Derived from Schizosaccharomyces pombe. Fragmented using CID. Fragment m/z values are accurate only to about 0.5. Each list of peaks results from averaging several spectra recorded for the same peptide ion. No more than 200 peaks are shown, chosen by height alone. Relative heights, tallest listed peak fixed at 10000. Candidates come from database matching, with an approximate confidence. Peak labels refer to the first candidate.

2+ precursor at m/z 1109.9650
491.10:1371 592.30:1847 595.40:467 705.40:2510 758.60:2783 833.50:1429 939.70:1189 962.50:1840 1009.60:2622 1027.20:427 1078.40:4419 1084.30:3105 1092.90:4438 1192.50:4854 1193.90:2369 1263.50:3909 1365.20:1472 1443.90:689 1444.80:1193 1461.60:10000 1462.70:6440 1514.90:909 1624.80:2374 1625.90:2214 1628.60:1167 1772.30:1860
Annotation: 1461.60 is y13; 1462.70 is y13 isotope; 1192.50 is y10; 1263.50 is y11; 1009.60 is b9-H2O; 705.40 is y6; 1624.80 is y14; 1625.90 is y14 isotope; 592.30 is y5; 962.50 is y8; 833.50 is y7; 491.10 is y4; 1444.80 is y13-NH3; 1514.90 is b13; 1443.90 is y13-H2O; 595.40 is b5; 1027.20 is b9
Peptide matches: {"DM[Oxidation]NAM[Oxidation]YPTATEEQLTNSDR": "almost certain"}
Modifications: oxidation on M2 and oxidation on M5
Elemental formula: C88H139N25O38S2
Theoretical neutral mass: 2217.9154 Da
Share of listed intensity explained: 66%
Stretches of unproven order: D1-M5, P7-T8, T10-E11, N16-R19